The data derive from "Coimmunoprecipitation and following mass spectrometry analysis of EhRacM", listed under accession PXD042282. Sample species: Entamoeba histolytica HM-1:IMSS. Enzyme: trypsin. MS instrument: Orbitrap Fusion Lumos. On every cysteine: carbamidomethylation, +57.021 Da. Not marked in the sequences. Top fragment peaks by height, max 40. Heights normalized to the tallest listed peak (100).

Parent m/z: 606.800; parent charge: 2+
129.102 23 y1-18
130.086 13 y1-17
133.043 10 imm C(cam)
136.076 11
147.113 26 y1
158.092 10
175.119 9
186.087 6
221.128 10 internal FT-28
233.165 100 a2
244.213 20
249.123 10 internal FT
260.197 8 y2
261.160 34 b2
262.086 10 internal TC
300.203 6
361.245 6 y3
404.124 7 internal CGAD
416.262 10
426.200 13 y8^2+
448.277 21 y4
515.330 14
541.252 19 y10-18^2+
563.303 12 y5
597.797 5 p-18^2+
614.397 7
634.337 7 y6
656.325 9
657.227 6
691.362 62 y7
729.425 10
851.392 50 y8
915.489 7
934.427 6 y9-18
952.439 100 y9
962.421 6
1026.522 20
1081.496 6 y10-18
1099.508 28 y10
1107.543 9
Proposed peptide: IFTCGADSTIK - 0.99
Mods: only the fixed ones | Molecular formula: C52H85N13O18S | Theoretical neutral mass: 1211.5856 Da | Share of listed intensity explained: 79% | Backbone bonds with an ion: 10 of 10 | Order taken from the database: none